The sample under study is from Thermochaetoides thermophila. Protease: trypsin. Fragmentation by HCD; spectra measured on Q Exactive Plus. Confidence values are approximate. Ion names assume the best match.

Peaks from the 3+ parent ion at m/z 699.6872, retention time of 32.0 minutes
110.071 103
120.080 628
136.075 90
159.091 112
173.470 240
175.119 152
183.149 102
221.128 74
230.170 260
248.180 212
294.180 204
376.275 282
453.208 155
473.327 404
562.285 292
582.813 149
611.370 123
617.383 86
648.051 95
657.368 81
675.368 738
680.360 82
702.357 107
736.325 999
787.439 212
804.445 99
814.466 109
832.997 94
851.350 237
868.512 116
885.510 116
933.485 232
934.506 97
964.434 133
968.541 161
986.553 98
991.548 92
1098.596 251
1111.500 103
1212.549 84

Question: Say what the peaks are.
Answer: 120.080: immonium F, 136.075: immonium Y, 175.119: y1+, 230.170: whole tag, 453.208: y3+, 562.285: b3+, 611.370: b4-CH4SO+, 675.368: b4+, 736.325: y6+, 851.350: y7+, 885.510: b6+, 964.434: y8+, 968.541: b7-H2O+, 986.553: b7+, 1111.500: y9+, 1212.549: y10+

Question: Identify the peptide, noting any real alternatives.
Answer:
#1 [TMT6plex]-QGM[Oxidation]LPLTFIDPADYDR (almost certain)